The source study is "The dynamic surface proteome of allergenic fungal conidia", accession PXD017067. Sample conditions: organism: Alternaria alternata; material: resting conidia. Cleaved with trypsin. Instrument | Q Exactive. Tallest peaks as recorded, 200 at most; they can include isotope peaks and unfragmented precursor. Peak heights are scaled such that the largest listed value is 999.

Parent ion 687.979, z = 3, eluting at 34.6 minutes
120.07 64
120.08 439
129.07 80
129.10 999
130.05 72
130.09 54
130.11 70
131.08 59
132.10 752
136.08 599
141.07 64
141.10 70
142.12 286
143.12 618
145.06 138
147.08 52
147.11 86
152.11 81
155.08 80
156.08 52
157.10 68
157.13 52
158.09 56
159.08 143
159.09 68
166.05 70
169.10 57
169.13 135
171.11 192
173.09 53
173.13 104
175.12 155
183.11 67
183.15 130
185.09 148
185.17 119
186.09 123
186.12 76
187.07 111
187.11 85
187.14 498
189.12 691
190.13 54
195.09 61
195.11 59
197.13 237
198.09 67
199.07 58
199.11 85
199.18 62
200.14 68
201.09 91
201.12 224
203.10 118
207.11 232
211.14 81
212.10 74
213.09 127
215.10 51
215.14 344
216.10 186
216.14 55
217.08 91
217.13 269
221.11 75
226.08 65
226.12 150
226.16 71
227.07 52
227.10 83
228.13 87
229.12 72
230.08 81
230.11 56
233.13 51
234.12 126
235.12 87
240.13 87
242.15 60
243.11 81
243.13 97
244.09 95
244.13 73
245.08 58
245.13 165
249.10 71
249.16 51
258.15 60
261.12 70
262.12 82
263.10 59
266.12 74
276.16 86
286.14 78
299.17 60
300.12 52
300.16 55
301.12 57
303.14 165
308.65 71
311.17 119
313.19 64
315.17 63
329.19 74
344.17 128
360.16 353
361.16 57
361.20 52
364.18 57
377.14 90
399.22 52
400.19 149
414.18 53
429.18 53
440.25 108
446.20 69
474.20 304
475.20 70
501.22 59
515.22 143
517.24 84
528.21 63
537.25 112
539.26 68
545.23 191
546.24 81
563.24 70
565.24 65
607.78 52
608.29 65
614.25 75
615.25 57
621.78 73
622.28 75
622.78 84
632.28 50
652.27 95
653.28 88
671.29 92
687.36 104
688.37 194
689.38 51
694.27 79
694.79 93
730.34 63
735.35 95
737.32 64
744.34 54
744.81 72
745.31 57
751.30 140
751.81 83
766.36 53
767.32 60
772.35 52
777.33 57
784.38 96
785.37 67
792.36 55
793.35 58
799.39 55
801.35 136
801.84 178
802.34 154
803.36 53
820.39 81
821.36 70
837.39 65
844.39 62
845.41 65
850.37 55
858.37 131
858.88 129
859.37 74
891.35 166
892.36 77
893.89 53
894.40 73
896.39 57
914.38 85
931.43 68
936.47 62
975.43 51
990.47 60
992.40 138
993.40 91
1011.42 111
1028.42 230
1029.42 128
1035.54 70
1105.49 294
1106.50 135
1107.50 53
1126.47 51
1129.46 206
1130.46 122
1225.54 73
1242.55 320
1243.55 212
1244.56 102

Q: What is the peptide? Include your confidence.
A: ITNFDDGRADHPFDNASGL (confidence 0.99)

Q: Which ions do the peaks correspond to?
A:
  120.08 imm. F
  132.10 y1
  171.11 y2-H2O
  187.14 a2
  189.12 y2
  190.13 y2 isotope
  197.13 b2-H2O
  198.09 internal ASG-H2O
  215.14 b2
  216.10 internal ASG
  258.15 y3-H2O
  276.16 y3
  301.12 internal DNA
  311.17 b3-H2O
  329.19 b3
  360.16 internal PFD
  361.16 internal PFD isotope
  377.14 internal NFD
  400.19 internal DGRA
  474.20 internal PFDN
  475.20 internal PFDN isotope
  621.78 b11++
  622.28 b11++ isotope
  801.35 b14++
  803.36 y8-NH3
  820.39 y8
  858.37 b15++
  858.88 b15++ isotope
  859.37 b15++ 2nd isotope
  893.89 b16++
  990.47 b9
  1105.49 b10
  1106.50 b10 isotope
  1107.50 b10 2nd isotope
  1126.47 y11-NH3
  1242.55 b11
  1243.55 b11 isotope
  1244.56 b11 2nd isotope

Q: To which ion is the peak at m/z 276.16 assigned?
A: The identity of the m/z 276.16 peak is y3: the last 3 residues (SGL), charge 1+.

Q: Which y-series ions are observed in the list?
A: y1, y2, y3 and y8.

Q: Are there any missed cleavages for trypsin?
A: Cleavage did not occur after R8; the total is 1.